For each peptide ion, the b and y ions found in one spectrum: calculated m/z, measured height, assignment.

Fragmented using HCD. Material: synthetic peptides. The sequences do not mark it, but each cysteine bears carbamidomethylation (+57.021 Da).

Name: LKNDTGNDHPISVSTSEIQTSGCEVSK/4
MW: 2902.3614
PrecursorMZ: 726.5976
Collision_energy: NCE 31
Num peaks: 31
147.113 11 y1
234.145 26 y2
242.186 16 b2
333.213 11 y3
356.229 5 b3
383.674 5 y7++
434.197 5 y8++
462.256 5 y4
471.256 5 b4
493.579 5 b14+++
498.227 8 y9++
572.304 3 b5
603.299 8 b11++
622.286 11 y5
646.815 11 b12++
679.308 50 y6
696.349 18 b13++
713.350 11 b20+++
721.007 5 y20+++
739.865 18 b14++
766.340 66 y7
790.389 18 b15++
833.905 18 b16++
858.395 5 b8
867.388 95 y8
898.427 100 b17++
954.965 24 y18++
995.454 42 b9
1018.998 3 b19++
1108.530 5 y10
1205.591 5 b11

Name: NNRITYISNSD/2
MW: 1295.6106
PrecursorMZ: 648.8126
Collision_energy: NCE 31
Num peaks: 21
134.045 6 y1
221.077 52 y2
229.093 1 b2
300.167 1 b5++
335.120 11 y3
381.698 5 b6++
385.194 15 b3
422.152 16 y4
438.240 3 b7++
481.756 5 b8++
498.278 14 b4
535.236 5 y5
538.778 2 b9++
582.294 14 b10++
599.326 31 b5
698.299 2 y6
762.389 72 b6
875.473 100 b7
962.505 37 b8
1068.532 2 y9
1076.548 26 b9

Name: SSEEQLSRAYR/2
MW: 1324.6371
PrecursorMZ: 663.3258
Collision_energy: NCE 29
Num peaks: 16
175.071 19 b2
175.119 81 y1
304.114 7 b3
338.182 13 y2
383.222 6 y6++
409.219 27 y3
433.157 17 b4
447.251 76 y7++
511.773 100 y8++
561.215 18 b5
576.294 14 y9++
619.810 15 y10++
674.299 13 b6
917.432 17 b8
988.469 22 b9
1151.533 63 b10

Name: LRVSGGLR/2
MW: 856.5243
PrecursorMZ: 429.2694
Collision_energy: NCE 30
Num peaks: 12
175.119 63 y1
270.192 17 b2
345.224 1 y3
369.261 2 b3
372.727 16 y7++
402.246 12 y4
456.293 2 b4
489.278 50 y5
513.314 4 b5
570.336 51 b6
588.346 100 y6
683.420 41 b7

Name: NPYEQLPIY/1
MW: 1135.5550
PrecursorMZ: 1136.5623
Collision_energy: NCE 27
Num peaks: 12
212.103 6 b2
295.165 2 y2
375.166 17 b3
392.218 28 y3
504.209 30 b4
505.302 11 y4
632.267 82 b5
633.361 2 y5
745.352 100 b6
842.404 5 b7
955.488 5 b8
1022.519 2 y8

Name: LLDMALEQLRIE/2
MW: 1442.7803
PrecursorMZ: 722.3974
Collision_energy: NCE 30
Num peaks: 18
148.060 2 y1
227.175 41 b2
261.145 14 y2
342.202 87 b3
417.246 40 y3
473.243 4 b4
530.330 24 y4
544.280 30 b5
657.364 4 b6
658.388 40 y5
787.431 78 y6
900.515 88 y7
914.465 3 b8
971.552 75 y8
1102.593 39 y9
1183.650 13 b10
1217.620 100 y10
1330.703 7 y11

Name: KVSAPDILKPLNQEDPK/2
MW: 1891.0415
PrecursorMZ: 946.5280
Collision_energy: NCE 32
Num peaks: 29
147.113 8 y1
228.171 4 b2
244.166 100 y2
315.203 3 b3
359.193 4 y3
386.240 19 b4
488.235 3 y4
598.320 14 b6
616.294 3 y5
711.404 10 b7
730.337 5 y6
753.912 10 y13++
789.430 5 y14++
824.488 16 b8
824.949 49 b15++
832.946 13 y15++
843.421 3 y7
882.481 8 y16++
940.473 57 y8
952.583 22 b9
1068.568 18 y9
1181.652 12 y10
1294.737 8 y11
1409.763 3 y12
1506.816 31 y13
1533.864 3 b14
1577.853 4 y14
1648.891 29 b15
1664.885 4 y15

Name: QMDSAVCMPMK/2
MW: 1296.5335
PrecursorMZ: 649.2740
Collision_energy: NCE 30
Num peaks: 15
147.113 21 y1
260.106 12 b2
278.153 9 y2
375.133 3 b3
375.206 100 y3
383.176 3 y6++
506.247 26 y4
533.202 4 b5
632.271 1 b6
666.277 75 y5
765.346 68 y6
836.383 39 y7
923.415 32 y8
1038.442 66 y9
1169.482 9 y10

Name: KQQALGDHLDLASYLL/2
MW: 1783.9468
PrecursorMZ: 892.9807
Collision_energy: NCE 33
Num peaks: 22
132.102 3 y1
245.186 25 y2
257.161 9 b2
385.219 6 b3
408.249 2 y3
439.728 16 b8++
456.257 5 b4
496.270 9 b9++
553.783 100 b10++
569.341 8 b5
610.325 41 b11++
626.362 1 b6
645.844 37 b12++
689.360 31 b13++
741.389 8 b7
770.891 10 b14++
827.433 5 b15++
878.448 6 b8
991.532 5 b9
1106.559 5 b10
1219.643 3 b11
1290.680 3 b12

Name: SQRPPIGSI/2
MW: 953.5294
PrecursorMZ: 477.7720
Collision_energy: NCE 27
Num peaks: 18
132.102 63 y1
216.098 23 b2
219.134 53 y2
235.130 2 b4++
276.155 19 y3
283.656 10 b5++
340.198 5 b6++
368.709 6 b7++
372.199 57 b3
412.225 25 b8++
434.256 2 y8++
486.292 4 y5
583.345 46 y6
679.389 100 b6
736.410 79 b7
739.446 65 y7
823.442 54 b8
867.505 2 y8

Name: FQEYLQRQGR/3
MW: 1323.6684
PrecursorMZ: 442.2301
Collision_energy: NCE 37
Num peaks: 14
175.119 29 y1
232.140 16 y2
258.654 4 y4++
276.134 14 b2
322.683 13 y5++
360.199 28 y3
379.225 26 y6++
460.757 68 y7++
483.246 2 b7++
525.278 100 y8++
589.307 53 y9++
644.359 3 y5
757.443 2 y6
920.506 1 y7

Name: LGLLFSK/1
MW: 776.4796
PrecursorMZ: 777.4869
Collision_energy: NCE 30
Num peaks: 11
147.113 7 y1
171.113 2 b2
234.145 23 y2
284.197 60 b3
381.213 100 y3
397.281 32 b4
494.297 42 y4
544.349 32 b5
607.381 14 y5
631.381 12 b6
664.403 12 y6

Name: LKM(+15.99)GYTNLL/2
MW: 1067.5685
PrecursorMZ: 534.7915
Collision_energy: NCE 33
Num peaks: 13
132.102 32 y1
242.186 14 b2
245.186 27 y2
355.681 3 b6++
389.222 8 b3
412.702 19 b7++
446.243 8 b4
469.244 9 b8++
609.307 12 b5
710.354 17 b6
824.397 100 b7
937.481 12 b8
955.492 9 y8